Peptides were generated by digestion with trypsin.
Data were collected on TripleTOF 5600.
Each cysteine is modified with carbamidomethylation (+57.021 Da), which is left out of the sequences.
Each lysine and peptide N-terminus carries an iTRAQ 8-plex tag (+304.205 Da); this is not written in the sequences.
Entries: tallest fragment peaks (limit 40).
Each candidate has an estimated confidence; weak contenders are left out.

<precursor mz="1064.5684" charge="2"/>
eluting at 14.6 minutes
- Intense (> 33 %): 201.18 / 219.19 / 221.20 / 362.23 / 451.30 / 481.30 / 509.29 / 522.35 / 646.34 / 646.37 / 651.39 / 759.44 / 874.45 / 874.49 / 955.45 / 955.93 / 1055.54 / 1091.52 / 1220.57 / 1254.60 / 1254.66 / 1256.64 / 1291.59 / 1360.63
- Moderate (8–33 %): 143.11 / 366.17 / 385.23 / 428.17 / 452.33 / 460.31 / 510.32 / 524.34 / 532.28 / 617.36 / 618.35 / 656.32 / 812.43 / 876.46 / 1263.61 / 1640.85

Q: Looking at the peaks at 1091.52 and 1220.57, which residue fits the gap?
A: Peak-to-peak difference 129.05; matches glutamate (E), residue mass 129.04.

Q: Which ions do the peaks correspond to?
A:
522.35 y2
651.39 y3
1254.60 y9
362.23 b1
646.37 b3
759.44 b4
874.49 b5
1091.52 b7
1220.57 b8
1291.59 b9
1360.63 b10-H2O
481.30 a2
1055.54 prec-H2O 2+

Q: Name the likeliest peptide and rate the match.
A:
- GFHIDGCEASVEAK (very strong)